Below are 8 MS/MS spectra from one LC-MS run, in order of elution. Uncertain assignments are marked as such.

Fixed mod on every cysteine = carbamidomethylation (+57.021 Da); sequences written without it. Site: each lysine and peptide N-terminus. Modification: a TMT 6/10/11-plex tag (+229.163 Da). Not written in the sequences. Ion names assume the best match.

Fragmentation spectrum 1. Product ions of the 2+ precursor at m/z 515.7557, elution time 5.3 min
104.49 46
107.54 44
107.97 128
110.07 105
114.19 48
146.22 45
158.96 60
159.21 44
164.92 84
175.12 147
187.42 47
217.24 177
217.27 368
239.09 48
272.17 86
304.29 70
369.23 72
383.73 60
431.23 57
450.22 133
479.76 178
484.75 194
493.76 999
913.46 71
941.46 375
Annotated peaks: none made
Call: no confident match

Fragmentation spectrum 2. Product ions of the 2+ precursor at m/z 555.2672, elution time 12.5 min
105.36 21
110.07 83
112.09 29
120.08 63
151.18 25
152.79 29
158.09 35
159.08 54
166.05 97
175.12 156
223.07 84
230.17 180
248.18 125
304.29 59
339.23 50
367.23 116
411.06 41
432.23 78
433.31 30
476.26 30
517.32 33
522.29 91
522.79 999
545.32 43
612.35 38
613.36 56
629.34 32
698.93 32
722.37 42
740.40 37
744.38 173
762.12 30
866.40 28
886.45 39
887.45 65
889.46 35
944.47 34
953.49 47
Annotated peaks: none made
Call: unknown

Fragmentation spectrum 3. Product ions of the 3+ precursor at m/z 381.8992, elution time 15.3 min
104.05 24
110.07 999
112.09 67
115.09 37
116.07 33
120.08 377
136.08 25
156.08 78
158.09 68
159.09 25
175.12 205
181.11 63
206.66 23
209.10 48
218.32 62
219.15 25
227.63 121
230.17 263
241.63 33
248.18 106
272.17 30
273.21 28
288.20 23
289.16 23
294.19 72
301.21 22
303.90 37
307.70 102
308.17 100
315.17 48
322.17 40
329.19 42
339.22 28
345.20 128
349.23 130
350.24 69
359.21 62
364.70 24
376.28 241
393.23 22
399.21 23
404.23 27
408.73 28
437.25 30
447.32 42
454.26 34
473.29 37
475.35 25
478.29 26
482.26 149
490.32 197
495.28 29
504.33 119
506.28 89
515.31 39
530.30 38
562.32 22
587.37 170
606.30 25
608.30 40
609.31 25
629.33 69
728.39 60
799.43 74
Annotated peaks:
175.12: y1 +R
289.16: y2 +N
530.30: y5 +GAL
359.21: b1 +E
307.70: b3^2 +VR
158.09: y1-NH3
112.09: immonium R-NH3
230.17: whole tag
Call: EVRGALNR, likely; else RLDGALNR, unlikely
Another sequence also explains some of the peaks.
Apparently also in the isolation window: DHFVAHPNK (4+, m/z 381.47): y1 376.28, b2 482.26, y2 490.32, y3 587.37, b3 629.33, b4 728.39, b5 799.43

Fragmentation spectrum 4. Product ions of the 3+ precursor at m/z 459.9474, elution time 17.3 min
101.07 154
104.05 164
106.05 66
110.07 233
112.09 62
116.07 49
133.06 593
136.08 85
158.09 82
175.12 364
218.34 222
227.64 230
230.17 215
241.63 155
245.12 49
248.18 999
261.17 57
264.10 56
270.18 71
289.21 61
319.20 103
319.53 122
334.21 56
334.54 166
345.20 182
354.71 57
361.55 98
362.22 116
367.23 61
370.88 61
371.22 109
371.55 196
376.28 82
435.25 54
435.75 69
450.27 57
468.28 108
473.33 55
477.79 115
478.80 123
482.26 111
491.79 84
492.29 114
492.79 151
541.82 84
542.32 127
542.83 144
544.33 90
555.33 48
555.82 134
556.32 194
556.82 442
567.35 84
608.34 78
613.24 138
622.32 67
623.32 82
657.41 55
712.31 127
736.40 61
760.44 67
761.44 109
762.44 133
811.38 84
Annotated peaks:
175.12: y1 +R
468.28: y3 +RH
477.79: y5^2 +EK
367.23: b1 +H
158.09: y1-NH3
450.27: y3-H2O
110.07: immonium H
112.09: immonium R-NH3
230.17: whole tag
Call: HGEKRHR, possible
Apparently also in the isolation window: HTVVVYCDR (3+, m/z 459.91): b3 567.35, y4 613.24, y5 712.31, y6 811.38

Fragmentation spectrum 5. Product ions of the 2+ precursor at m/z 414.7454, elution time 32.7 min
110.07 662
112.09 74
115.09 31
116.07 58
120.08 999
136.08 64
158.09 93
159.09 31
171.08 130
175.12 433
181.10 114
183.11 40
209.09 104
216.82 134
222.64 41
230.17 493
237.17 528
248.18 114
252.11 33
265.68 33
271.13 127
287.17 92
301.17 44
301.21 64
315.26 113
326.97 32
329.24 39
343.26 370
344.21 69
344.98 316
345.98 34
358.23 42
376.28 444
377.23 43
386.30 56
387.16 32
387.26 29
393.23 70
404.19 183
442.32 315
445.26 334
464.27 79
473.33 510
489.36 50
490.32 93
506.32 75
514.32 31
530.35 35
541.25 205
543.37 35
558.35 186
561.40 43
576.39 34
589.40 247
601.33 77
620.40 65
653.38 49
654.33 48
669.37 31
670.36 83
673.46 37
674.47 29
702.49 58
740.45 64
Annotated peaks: none made
Call: none found

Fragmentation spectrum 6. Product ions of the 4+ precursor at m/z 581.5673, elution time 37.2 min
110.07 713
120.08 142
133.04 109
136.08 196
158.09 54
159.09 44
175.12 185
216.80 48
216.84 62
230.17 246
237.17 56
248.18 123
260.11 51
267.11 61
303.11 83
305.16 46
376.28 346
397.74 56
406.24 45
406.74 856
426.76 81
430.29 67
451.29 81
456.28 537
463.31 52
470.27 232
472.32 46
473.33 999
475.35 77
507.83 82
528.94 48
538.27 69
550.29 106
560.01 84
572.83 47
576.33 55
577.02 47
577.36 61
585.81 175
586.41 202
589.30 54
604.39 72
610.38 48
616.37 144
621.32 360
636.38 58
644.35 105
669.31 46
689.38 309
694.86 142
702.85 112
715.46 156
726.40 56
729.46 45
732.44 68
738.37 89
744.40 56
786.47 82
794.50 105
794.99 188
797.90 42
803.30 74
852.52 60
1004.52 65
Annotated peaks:
376.28: y1 +K
576.33: y5^2
689.38: y7^2 +PE
797.90: y9^2 +GC
430.29: b2 +TV
616.37: b3 +W
729.46: b4 +L
786.47: b5 +G
133.04: immonium C(cam)
159.09: immonium W
230.17: whole tag
Call: TVWLGCPEKCEEK, likely

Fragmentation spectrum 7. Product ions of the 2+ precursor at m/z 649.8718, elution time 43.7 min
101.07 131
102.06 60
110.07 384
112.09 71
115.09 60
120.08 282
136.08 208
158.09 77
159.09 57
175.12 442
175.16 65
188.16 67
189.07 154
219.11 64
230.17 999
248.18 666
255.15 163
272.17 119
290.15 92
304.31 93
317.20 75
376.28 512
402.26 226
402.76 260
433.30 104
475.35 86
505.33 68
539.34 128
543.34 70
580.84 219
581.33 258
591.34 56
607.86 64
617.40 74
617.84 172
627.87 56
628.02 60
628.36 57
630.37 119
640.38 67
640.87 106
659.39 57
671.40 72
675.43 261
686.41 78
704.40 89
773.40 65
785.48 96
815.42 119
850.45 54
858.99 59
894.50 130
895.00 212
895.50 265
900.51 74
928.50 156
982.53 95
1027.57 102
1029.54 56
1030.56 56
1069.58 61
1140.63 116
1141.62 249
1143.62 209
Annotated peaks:
175.12: y1 +R
272.17: y2 +P
982.53: y8
317.20: b1 +S
815.42: b5
928.50: b6 +L
1027.57: b7 +V
158.09: y1-NH3
255.15: y2-NH3
900.51: a6
640.87: prec-H2O^2
112.09: immonium R-NH3
120.08: immonium F
136.08: immonium Y
230.17: whole tag
Call: SYFSTLVPR, likely

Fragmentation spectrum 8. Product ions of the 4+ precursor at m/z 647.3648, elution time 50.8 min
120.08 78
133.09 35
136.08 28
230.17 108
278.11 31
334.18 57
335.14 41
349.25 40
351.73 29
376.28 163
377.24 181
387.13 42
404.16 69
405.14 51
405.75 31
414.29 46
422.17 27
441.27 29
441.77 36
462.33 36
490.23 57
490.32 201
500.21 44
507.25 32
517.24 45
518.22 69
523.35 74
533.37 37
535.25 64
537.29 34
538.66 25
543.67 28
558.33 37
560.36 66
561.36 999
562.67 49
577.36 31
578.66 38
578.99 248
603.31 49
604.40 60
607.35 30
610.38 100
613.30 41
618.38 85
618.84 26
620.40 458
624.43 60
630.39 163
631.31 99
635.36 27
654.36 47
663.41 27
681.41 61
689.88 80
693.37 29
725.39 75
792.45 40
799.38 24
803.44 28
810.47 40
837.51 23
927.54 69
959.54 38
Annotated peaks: none made
Call: unknown

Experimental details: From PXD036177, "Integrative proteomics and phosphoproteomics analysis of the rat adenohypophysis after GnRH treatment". Derived from Rattus norvegicus. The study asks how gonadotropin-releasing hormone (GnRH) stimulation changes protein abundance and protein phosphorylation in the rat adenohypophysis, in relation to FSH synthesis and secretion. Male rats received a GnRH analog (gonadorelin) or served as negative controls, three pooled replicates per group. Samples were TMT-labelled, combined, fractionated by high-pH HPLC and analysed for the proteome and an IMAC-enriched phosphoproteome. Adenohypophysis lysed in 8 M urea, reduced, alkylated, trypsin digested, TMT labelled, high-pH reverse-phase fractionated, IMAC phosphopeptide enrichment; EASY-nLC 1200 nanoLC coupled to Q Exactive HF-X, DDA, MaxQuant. Sample details: material: adenohypophysis; multiplexed conditions: negative control and GnRH (gonadorelin) treated. The protease used was trypsin. Fragmented using HCD.